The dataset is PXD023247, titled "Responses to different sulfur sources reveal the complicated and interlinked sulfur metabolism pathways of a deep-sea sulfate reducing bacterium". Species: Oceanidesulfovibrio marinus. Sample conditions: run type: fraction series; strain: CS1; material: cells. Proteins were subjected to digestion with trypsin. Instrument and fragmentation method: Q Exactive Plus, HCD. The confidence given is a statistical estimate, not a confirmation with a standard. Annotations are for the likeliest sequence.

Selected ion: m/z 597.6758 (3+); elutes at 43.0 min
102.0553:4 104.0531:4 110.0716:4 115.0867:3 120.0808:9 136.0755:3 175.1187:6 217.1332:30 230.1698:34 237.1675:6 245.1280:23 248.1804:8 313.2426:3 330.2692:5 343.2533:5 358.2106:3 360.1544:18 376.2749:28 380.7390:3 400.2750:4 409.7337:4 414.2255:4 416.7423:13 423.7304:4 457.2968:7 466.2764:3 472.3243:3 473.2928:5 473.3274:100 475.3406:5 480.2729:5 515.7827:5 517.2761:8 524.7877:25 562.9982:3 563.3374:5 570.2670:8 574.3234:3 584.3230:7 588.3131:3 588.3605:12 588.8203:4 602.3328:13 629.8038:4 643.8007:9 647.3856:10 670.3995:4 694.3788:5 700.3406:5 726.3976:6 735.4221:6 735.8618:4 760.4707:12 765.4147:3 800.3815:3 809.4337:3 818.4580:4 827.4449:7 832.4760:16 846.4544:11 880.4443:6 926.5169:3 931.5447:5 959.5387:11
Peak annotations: y2 at 473.3274, intact tag at 230.1698, internal-PF-CO at 217.1332, y1 at 376.2749, internal-PF at 245.1280, internal-PFD at 360.1544, y5 at 832.4760, y5²⁺ at 416.7423, b3 at 602.3328, y3 at 588.3605, b6 at 959.5387, b5 at 846.4544, imm F at 120.0808, b3-H2O at 584.3230, y2²⁺ at 237.1675, y4 at 735.4221, a6 at 931.5447, internal-DK(+229.16) at 473.2928, b6²⁺ at 480.2729, a1 at 102.0553, b5²⁺ at 423.7304, a5 at 818.4580, internal-PFL at 358.2106
Matches:
  EDK(+229.16)PFLPFDPK(+229.16) - 99%
Modified residues: a TMT 6/10/11-plex tag on K3 and a TMT 6/10/11-plex tag on K11
Calculated monoisotopic mass: 1790.0020 Da
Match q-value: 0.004
Protein: Beta-phosphoglucomutase (DQK91_13155, A0A6P1ZF19)
Location: 43-53
Neutral mass: 1790.006 Da
Order not fixed by the main ion series: E1-K3, P4-F5